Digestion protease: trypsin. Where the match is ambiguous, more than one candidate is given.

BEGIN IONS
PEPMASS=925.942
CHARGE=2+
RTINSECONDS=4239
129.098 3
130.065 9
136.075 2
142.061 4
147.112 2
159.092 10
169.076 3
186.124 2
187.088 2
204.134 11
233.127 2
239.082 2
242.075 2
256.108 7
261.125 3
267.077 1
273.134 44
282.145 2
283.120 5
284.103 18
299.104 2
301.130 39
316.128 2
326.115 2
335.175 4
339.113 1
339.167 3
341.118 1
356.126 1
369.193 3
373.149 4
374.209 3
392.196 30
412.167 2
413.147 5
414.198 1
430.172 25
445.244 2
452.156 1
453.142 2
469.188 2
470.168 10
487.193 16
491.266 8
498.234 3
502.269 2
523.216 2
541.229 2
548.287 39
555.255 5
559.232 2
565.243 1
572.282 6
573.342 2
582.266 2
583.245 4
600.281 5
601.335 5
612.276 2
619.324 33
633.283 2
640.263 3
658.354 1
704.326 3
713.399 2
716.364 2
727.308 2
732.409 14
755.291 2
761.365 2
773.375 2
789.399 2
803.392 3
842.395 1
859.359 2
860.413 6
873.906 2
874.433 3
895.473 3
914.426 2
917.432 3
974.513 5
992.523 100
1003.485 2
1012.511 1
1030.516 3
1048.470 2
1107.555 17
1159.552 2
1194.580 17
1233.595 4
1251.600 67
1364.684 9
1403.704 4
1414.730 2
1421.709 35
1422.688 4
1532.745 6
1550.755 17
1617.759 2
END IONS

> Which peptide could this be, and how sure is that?
NWEGLGSDPYLAGVGMGK
Confidence: 99%
Alternatives: nothing close

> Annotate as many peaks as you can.
136.075 Y immonium
147.112 y1
159.092 W immonium
186.124 y2-H2O
204.134 y2
233.127 internal PY-CO
261.125 internal PY
273.134 a2
283.120 b2-H2O
284.103 b2-NH3
301.130 b2
316.128 internal WE
335.175 y3
373.149 internal WEG
374.209 internal PYL
392.196 y4
412.167 b3-H2O
413.147 b3-NH3
430.172 b3
445.244 internal PYLA
469.188 b4-H2O
470.168 b4-NH3
487.193 b4
491.266 y5
502.269 internal PYLAG
548.287 y6
572.282 a5
582.266 b5-H2O
583.245 b5-NH3
600.281 b5
601.335 internal PYLAGV
619.324 y7
727.308 b7-NH3
732.409 y8
859.359 b8
860.413 y17-NH3++
895.473 y9
917.432 p-NH3++
992.523 y10
1107.555 y11
1194.580 y12
1233.595 y13-H2O
1251.600 y13
1364.684 y14
1403.704 y15-H2O
1421.709 y15
1532.745 y16-H2O
1550.755 y16

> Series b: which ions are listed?
b2, b3, b4, b5 and b8.